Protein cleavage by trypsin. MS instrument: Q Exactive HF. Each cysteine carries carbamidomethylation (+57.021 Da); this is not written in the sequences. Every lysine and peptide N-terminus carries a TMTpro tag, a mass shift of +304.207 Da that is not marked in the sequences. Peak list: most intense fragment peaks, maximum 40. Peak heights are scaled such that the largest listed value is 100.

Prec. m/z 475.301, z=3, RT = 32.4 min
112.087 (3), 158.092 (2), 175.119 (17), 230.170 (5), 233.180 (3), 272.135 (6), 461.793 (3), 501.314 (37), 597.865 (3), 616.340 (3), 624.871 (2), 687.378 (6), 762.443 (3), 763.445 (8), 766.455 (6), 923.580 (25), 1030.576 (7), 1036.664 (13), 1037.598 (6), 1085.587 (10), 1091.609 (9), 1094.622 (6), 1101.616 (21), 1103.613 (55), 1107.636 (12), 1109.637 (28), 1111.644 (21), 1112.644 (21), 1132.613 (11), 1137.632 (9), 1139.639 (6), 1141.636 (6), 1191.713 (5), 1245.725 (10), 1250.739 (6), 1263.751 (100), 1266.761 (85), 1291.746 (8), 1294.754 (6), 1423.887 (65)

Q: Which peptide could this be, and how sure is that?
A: KADLVNR (prob. 0.99)

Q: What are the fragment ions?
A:
112.087 → Imm-R-NH3
158.092 → y1-NH3
175.119 → y1
272.135 → y2-NH3
501.314 → y4
616.340 → y5
687.378 → y6
923.580 → b3
1036.664 → b4
1423.887 → parent

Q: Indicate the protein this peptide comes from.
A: Programmed cell death 6-interacting protein (Pdcd6ip, Q9QZA2), residues 379 to 385.

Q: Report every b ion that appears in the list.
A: b3 and b4.

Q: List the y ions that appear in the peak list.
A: y1, y4, y5 and y6.